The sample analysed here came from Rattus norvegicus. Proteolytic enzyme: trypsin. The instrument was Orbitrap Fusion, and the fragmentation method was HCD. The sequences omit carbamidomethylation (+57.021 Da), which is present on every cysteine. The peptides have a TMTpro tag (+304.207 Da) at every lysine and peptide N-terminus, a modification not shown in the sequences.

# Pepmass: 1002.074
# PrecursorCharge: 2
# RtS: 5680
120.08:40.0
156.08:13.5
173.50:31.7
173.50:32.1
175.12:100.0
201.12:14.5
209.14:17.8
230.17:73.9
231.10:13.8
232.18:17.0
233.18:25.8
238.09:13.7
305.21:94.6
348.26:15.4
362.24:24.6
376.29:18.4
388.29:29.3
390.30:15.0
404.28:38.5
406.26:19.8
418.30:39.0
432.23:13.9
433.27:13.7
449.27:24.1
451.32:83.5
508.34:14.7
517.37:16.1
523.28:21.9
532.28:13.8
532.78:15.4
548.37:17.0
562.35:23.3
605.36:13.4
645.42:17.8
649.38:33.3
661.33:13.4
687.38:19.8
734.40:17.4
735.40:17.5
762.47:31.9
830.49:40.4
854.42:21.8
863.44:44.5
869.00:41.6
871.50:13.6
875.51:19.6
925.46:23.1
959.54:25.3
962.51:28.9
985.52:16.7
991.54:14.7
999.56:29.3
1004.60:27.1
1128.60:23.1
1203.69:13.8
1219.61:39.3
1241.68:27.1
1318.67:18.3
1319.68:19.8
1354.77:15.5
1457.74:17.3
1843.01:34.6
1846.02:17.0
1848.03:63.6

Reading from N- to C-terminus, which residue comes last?
Arginine (R)

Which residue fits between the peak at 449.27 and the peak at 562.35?
They sit 113.08 apart, and that matches leucine or isoleucine (L/I) (residue mass 113.08).

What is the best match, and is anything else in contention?
GSLSLLEQAIALQAER, probability 99%

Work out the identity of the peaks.
175.12 = y1, 305.21 = whole tag, 362.24 = b1, 449.27 = b2, 562.35 = b3, 649.38 = b4, 687.38 = y6, 762.47 = b5, 871.50 = y8, 999.56 = y9, 1004.60 = b7, 1128.60 = y10, 1203.69 = b9, 1241.68 = y11, 1354.77 = y12

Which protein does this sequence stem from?
Suppression of tumorigenicity 18 protein (St18, Q9QX27), residues 286 to 301.

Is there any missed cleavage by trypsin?
None present.

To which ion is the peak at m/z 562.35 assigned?
Peak at m/z 562.35, assigned b3: the first 3 residues (GSL), charge 1+.